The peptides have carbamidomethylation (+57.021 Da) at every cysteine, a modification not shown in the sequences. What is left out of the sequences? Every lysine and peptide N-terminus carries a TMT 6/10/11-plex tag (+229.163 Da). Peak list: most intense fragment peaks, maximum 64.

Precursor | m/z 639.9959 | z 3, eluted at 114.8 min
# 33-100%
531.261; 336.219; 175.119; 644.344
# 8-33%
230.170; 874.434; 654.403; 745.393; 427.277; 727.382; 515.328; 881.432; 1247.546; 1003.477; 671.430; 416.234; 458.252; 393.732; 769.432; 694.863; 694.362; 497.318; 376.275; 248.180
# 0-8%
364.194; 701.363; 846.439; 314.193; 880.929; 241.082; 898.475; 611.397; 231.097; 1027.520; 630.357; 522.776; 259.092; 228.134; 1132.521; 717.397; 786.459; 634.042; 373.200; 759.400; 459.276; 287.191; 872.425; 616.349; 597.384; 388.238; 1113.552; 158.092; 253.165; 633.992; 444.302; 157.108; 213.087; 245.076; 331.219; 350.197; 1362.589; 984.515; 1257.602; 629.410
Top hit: GEDLTEEEDGGIIRR - confident
Calculated monoisotopic mass: 1916.9642 Da; Mass error: +0.8 ppm; Order not shown by the fragments: G10-I12
Interpreted peaks:
175.12 → y1+
331.22 → y2+
444.30 → y3+
671.43 → y6+
336.22 → y6++
786.46 → y7+
393.73 → y7++
458.25 → y8++
522.78 → y9++
694.36 → y12++
287.19 → b1+
416.23 → b2+
531.26 → b3+
644.34 → b4+
745.39 → b5+
874.43 → b6+
1003.48 → b7+
1132.52 → b8+
1247.55 → b9+
872.43 → b14++
157.11 → y1-H2O+
158.09 → y1-NH3+
314.19 → y2-NH3+
427.28 → y3-NH3+
597.38 → y5-NH3+
654.40 → y6-NH3+
769.43 → y7-NH3+
898.48 → y8-NH3+
1027.52 → y9-NH3+
1257.60 → y11-NH3+
727.38 → b5-H2O+
388.24 → a2+
616.35 → a4+
717.40 → a5+
846.44 → a6+
633.99 → p-H2O+++
213.09 → int TE-H2O
228.13 → int GGI
231.10 → int TE
241.08 → int EE-H2O
245.08 → int ED
259.09 → int EE
230.17 → tag ion
694.86 → y12++ isotope

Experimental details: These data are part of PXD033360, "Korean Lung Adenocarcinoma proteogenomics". Taxon: Homo sapiens. Sample details: material: lung tissue; clinical group: never-smoker lung adenocarcinoma without EGFR or ALK alteration; extract: tryptic peptides, high-pH reversed-phase fraction, global proteome; fraction: 20. The digesting enzyme was trypsin. Instrument = Q Exactive; fragmentation = HCD.